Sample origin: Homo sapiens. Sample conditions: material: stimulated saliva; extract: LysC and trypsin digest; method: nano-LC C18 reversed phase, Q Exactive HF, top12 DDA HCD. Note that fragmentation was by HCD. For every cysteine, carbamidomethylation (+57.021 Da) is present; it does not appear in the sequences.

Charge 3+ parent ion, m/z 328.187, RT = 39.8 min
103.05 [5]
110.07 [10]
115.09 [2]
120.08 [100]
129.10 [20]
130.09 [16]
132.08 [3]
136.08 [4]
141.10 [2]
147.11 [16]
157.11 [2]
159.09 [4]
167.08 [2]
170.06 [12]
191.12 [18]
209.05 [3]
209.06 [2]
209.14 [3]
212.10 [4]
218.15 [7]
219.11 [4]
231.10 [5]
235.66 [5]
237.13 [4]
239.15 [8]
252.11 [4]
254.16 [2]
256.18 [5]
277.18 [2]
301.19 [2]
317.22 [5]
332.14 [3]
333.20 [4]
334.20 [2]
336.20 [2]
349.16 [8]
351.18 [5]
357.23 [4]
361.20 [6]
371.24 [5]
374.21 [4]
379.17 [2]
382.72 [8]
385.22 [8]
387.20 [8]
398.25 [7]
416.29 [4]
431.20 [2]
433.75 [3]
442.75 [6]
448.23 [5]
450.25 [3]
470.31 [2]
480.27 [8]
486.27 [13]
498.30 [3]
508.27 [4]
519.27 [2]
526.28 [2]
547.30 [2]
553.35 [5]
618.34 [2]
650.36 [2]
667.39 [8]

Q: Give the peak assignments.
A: 147.11: y1+, 218.15: y2+, 317.22: y3+, 416.29: y4+, 553.35: y5+, 277.18: y5++, 667.39: y6+, 334.20: y6++, 382.72: y7++, 219.11: b2+, 129.10: y1-H2O+, 130.09: y1-NH3+, 650.36: y6-NH3+, 374.21: y7-NH3++, 191.12: a2+, 209.14: int(HV-CO), 212.10: int(PN), 237.13: int(HV), 252.11: int(NH), 336.20: int(HVV), 349.16: int(PNH), 351.18: int(NHV), 448.23: int(PNHV), 450.25: int(NHVV), 547.30: int(PNHVV), 618.34: int(PNHVVA), 110.07: Imm-H, 120.08: Imm-F

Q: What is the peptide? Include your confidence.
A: {"FAPNHVVAK": "high, 99%"}

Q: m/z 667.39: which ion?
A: The identity of the m/z 667.39 peak is y6+: the last 6 residues (NHVVAK), charge 1+.